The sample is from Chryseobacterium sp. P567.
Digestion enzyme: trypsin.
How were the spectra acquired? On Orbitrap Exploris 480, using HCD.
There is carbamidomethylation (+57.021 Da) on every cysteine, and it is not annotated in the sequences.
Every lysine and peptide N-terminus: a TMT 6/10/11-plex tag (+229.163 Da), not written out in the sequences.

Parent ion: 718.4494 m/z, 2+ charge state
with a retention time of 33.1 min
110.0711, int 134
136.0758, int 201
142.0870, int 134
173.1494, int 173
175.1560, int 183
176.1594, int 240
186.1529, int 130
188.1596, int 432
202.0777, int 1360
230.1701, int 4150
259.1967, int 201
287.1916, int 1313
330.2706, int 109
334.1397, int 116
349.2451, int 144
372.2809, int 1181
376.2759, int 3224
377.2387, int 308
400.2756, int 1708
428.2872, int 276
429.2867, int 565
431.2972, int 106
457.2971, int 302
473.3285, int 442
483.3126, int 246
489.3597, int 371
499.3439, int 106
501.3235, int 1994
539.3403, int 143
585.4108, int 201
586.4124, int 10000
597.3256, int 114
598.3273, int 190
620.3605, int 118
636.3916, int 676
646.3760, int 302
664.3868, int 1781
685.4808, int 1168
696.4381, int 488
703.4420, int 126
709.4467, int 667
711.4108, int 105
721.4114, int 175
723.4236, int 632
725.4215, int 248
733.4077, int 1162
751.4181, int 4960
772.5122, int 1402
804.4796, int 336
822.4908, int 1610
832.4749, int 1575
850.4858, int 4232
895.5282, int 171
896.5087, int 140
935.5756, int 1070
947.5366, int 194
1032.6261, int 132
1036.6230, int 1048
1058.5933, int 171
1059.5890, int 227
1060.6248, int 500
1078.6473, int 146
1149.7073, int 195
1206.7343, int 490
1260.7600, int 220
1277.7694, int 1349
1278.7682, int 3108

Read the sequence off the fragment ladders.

Precursor: m/z 718.4494; charge: 2+; neutral mass: 1434.884 Da.

The y ladder begins at 19.018 (water plus a proton) and is read from the C-terminus:
y1 376.2759: +357.2581 = K(+229.16)
y2 489.3597: +113.0838 = L/I
y3 586.4124: +97.0527 = P
y4 685.4808: +99.0684 = V
y5 772.5122: +87.0314 = S
y6 935.5756: +163.0634 = Y
y7 1036.6230: +101.0474 = T
y8 1149.7073: +113.0843 = L/I
Remainder from the last y ion to MH+: 286.18 = G with the terminal +229.16

b ladder as read from the N-terminus, with a proton (1.007) as the base:
b1 287.1916: +286.1843 = G with the terminal +229.16
b2 400.2756: +113.0840 = L/I
b3 501.3235: +101.0479 = T
b4 664.3868: +163.0633 = Y
b5 751.4181: +87.0313 = S
b6 850.4858: +99.0677 = V
b7 947.5366: +97.0508 = P
b8 1060.6248: +113.0882 = L/I
Taking water and the last b ion from MH+ leaves 357.26 = K(+229.16)

The sequence assigned to this spectrum is GLTYSVPLK, and its computed mass is 1434.885 Da. These steps cannot tell L from I.

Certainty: secure, 99%
Ions assigned: y1 376.2759, y2 489.3597, y3 586.4124, y4 685.4808, y5 772.5122, y6 935.5756, y7 1036.6230, y8 1149.7073, b1 287.1916, b2 400.2756, b3 501.3235, b4 664.3868, b5 751.4181, b6 850.4858, b7 947.5366, b8 1060.6248, b3-H2O 483.3126, b4-H2O 646.3760, b5-H2O 733.4077, b6-H2O 832.4749, a1 259.1967, a2 372.2809, a3 473.3285, a4 636.3916, a5 723.4236, a6 822.4908, a8 1032.6261, prec-H2O^2 709.4467, immonium Y 136.0758, intact tag 230.1701